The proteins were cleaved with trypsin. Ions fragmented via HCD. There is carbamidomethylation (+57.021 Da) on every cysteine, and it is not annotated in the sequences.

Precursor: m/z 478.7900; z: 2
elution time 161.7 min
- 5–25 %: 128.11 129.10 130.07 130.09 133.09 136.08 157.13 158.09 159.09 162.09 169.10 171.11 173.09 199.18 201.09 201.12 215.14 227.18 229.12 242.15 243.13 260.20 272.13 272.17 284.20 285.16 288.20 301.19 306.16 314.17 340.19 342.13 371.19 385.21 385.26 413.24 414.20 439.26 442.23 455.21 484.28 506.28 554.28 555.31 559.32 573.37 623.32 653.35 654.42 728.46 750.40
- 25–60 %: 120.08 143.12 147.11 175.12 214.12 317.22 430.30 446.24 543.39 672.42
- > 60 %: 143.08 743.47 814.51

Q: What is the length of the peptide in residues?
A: Residues: 9.

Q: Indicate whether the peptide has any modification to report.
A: Yes, namely carbamylation on the N-terminus.

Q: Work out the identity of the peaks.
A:
y8 814.51
b1 143.08
y7 743.47
y3 317.22
b2 214.12
y4 430.30
y5 543.39
y1 147.11
LG-CO internal 143.12
y1-H2O 129.10
LG internal 171.11
AAE internal 272.13
AE internal 201.09
AAEI internal 385.21
EI internal 243.13
y1-NH3 130.09
IL-CO internal 199.18
EI-CO internal 215.14
AEI internal 314.17
y2 260.20
b3 285.16
ILG internal 284.20
IL internal 227.18
EILG internal 413.24
b4 414.20
AE-CO internal 173.09
y6-H2O 654.42

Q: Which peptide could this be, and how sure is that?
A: {"(carb)-VAAEILGIK": 0.99}

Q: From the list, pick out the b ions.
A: b1, b2, b3 and b4.